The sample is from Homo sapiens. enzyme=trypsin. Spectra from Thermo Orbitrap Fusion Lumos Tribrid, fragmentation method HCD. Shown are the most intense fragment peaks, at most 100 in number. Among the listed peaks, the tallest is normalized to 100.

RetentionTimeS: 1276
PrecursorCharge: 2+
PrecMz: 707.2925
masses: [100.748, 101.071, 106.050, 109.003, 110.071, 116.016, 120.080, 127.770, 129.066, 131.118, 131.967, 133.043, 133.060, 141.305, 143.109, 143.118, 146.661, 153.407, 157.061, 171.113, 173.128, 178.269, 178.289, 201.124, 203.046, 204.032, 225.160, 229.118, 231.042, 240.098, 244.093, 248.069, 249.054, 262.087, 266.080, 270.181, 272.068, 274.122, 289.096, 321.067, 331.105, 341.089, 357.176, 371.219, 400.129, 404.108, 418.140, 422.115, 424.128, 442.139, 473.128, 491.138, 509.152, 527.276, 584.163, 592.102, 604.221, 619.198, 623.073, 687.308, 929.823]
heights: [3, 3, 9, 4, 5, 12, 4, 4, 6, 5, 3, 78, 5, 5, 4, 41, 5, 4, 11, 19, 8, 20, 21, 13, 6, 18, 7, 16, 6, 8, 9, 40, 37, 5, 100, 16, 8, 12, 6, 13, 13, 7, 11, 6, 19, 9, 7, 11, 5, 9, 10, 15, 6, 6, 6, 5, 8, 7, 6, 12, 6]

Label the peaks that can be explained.
106.050 is y1, 266.080 is y2, 171.113 is b2, 270.181 is b3, 527.276 is b5, 687.308 is b6, 248.069 is y2-H2O, 143.118 is a2, 357.176 is int VEQ, 400.129 is int EQC(+57.02)-H2O, 404.108 is int C(+57.02)C(+57.02)T-H2O, 418.140 is int EQC(+57.02), 422.115 is int C(+57.02)C(+57.02)T, 101.071 is imm(Q), 133.043 is imm(C(cam))

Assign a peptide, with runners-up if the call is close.
#1 GIVEQC(+57.02)C(+57.02)TSIC(+57.02)S	99%

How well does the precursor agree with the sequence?
Error -2.1 ppm vs. calculated m/z 707.2940.

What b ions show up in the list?
b2, b3, b5 and b6.